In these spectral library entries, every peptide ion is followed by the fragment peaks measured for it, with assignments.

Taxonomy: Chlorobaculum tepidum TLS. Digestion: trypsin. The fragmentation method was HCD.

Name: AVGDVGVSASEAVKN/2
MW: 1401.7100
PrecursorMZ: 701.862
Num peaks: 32
184.024 8
185.362 8
225.160 11
228.135 23 b3
244.129 10 y2-NH3
259.643 9
261.156 49 y2
272.124 49 internal VGD
301.841 9
309.929 8
329.145 15 internal GDVG
343.161 71 b4
343.272 9
376.445 8
397.208 9
428.179 17
428.212 14
446.188 15
527.248 10
545.256 17
570.328 10
584.267 12
602.278 22
647.334 9 y6
694.480 9
718.374 18 y7
738.477 10
805.404 69 y8
961.494 100 y10
1034.278 10
1060.565 27 y11
1232.617 37 y13
Posterior probability: 0.99

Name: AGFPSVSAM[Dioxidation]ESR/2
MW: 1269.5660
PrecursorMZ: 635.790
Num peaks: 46
183.113 2
185.083 1
185.092 23 internal PS
187.108 3 internal SV
202.081 1
213.087 1
226.119 3
231.112 2
238.154 2
245.126 2 y2-NH3
256.129 1
256.144 2
256.164 2
262.151 12 y2
266.150 12 internal PSV-H2O
276.134 5 b3
282.145 2
284.161 5 internal PSV
293.080 3 internal M[Dioxidation]E
322.107 2 internal SAM[Dioxidation]
322.212 2
353.181 4
371.193 3 internal PSVS
391.193 2 y3
489.220 3 y9-H2O²⁺
498.227 49 y9²⁺
498.268 3
537.193 2 y4-NH3
554.226 6 y4
571.760 5 y10²⁺
620.337 2
625.261 20 y5
626.843 3
694.283 2 y6-H2O
712.293 81 y6
744.039 2
811.361 54 y7
880.382 9 b9
898.393 88 y8
908.378 7
972.529 2
977.436 5 y9-H2O
978.425 4 y9-NH3
993.453 2
995.446 100 y9
995.566 2
Posterior probability: 0.90